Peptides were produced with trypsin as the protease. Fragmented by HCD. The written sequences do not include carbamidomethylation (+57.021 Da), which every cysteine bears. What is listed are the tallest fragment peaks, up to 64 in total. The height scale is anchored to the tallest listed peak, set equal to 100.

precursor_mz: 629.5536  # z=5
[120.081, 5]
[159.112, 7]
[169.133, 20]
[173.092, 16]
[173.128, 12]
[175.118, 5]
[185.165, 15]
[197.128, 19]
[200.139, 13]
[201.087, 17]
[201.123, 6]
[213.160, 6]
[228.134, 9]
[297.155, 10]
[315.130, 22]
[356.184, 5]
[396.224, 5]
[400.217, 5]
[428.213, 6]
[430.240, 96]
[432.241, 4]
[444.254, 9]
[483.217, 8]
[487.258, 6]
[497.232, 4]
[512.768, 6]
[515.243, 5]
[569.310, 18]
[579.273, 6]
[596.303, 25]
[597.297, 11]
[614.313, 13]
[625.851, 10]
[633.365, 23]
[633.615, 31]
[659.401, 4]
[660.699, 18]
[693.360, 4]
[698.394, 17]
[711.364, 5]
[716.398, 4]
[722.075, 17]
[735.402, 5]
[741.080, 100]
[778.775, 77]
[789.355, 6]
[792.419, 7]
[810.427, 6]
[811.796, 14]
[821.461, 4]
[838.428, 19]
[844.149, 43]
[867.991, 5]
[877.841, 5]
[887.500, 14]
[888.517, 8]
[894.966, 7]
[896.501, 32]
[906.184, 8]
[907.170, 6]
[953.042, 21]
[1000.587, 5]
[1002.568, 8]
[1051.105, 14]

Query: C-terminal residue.
Arginine, symbol R.

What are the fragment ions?
F immonium at 120.081, int(VP-CO) at 169.133, a2 at 173.092, int(LS-CO) at 173.128, y1 at 175.118, int(VI-CO) at 185.165, int(VP) at 197.128, int(NL-CO) at 200.139, b2 at 201.087, int(LS) at 201.123, int(VI) at 213.160, int(NL) at 228.134, b3 at 315.130, a4 at 400.217, b4 at 428.213, y4 at 430.240, b5-H2O at 497.232, y9++ at 512.768, b5 at 515.243, y10++ at 569.310, b6-H2O at 596.303, b6 at 614.313, y11++ at 625.851, y17+++ at 660.699, b7-H2O at 693.360, y18+++ at 698.394, b7 at 711.364, y13-H2O++ at 716.398, y19+++ at 722.075, y20+++ at 741.080, y21+++ at 778.775, b8-H2O at 792.419, b8 at 810.427, y22+++ at 811.796, y7 at 838.428, y23+++ at 844.149, y25+++ at 906.184

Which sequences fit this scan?
1) AENLSVPVIGALLRFNQAILVSRHDPASR (confidence 0.99)

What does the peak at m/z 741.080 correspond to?
You are looking at y20+++ at m/z 741.080, which corresponds to the last 20 residues (GALLRFNQAILVSRHDPASR), charge 3+.

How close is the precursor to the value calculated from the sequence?
Calculated m/z: 629.5545; error: -1.5 ppm.